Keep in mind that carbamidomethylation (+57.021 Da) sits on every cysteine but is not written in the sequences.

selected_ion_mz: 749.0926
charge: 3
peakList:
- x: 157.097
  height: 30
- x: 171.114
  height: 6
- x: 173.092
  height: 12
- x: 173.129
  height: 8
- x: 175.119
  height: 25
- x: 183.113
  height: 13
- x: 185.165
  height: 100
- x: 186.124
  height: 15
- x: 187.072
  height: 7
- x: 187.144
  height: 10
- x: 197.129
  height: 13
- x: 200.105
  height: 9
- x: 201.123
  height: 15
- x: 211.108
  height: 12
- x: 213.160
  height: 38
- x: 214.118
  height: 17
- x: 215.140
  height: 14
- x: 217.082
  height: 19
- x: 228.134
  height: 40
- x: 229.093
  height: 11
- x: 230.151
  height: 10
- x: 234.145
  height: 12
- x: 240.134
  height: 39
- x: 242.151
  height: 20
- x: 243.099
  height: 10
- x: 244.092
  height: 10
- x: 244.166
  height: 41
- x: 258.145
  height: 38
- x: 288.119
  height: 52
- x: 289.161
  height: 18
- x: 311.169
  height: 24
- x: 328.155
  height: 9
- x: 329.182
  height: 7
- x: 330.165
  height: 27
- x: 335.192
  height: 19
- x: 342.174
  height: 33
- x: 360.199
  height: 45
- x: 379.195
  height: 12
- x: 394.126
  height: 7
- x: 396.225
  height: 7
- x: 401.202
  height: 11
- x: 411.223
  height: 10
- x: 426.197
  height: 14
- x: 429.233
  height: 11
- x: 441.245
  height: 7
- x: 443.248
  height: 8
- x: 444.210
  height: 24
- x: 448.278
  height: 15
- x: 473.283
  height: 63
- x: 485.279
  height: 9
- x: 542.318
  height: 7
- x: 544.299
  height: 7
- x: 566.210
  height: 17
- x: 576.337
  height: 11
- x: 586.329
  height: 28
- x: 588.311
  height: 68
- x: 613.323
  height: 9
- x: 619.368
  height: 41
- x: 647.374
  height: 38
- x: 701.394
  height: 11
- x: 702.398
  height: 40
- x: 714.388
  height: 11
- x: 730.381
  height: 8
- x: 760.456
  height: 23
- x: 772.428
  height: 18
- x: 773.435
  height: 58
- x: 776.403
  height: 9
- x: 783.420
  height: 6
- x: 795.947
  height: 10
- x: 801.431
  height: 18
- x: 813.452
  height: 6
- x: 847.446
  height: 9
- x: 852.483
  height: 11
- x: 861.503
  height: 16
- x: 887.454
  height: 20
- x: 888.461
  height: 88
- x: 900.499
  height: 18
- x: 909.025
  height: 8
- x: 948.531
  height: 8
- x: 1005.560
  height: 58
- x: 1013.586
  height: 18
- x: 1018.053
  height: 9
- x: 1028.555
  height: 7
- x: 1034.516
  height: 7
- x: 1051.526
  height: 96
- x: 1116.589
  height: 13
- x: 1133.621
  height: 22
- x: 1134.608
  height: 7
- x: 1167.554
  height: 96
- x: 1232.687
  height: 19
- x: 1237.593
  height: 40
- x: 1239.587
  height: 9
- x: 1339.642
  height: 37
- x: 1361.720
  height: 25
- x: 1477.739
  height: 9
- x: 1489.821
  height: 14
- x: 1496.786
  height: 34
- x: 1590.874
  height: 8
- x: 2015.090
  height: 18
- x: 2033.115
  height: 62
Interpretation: VISEILTKEVQGSTLAQLTSK
Assignment confidence: confident, 99%
Modifications: none
Elemental formula: C98H173N25O34
Calculated monoisotopic mass: 2244.2577 Da
Bond coverage: 17 of 20
From protein: Small ribosomal subunit protein eS1A (RPS1A, P33442)
Protein positions: 167-187
Species: Saccharomyces cerevisiae
Residues the ladder does not order: V1-I2, S3-E4, S20-K21
Fragment matches: a2 (185.165); b2 (213.160); y2 (234.145); internal-ISE (330.165); y3 (335.192); b4-H2O (411.223); b4 (429.233); internal-ISEI (443.248); y4 (448.278); b5 (542.318); y5 (576.337); y6 (647.374); y7 (760.456); y15(2+) (795.947); y16(2+) (852.483); y8 (861.503); y17(2+) (909.025); y9 (948.531); y10 (1005.560); b9 (1013.586); y11-NH3 (1116.589); y11 (1133.621); y12 (1232.687); y13 (1361.720); y14 (1489.821); y15 (1590.874); y19-H2O (2015.090); y19 (2033.115)

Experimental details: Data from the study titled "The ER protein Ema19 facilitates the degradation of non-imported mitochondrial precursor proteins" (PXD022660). Species listed for the study: Chlamydomonas reinhardtii and Saccharomyces cerevisiae. Protease used: trypsin. Measured on Q Exactive HF. Charge deconvolution was applied to those fragments whose charge was readable.